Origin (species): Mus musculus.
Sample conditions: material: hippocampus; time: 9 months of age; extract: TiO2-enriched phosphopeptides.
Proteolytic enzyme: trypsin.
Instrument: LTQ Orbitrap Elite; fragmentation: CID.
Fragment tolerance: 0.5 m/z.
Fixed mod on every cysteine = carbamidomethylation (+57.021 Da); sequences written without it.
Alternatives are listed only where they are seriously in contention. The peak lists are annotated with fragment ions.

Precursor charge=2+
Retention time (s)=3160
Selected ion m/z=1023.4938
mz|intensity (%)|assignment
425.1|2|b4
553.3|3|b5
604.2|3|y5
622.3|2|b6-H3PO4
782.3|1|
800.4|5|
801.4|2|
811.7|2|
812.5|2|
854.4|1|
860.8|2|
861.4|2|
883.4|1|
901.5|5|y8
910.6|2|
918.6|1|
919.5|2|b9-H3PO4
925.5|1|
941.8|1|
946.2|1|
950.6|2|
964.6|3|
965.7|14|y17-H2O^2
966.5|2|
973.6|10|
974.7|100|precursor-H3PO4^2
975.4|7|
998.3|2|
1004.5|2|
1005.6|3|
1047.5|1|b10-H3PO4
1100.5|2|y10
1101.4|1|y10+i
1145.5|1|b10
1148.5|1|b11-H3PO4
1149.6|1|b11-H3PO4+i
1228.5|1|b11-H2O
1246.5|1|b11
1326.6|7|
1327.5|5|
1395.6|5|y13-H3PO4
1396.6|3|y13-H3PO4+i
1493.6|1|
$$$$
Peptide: PLDVKS[Phospho]PEAQTPVQEEAK - very strong
Formula: C85H141N22O34P | Calculated monoisotopic mass: 2044.9718 Da | Matched intensity: 69% | Organism: Mus musculus | Order taken from the database: P1-V4, S6-E8, A9-Q10, P12-V13, Q14-K18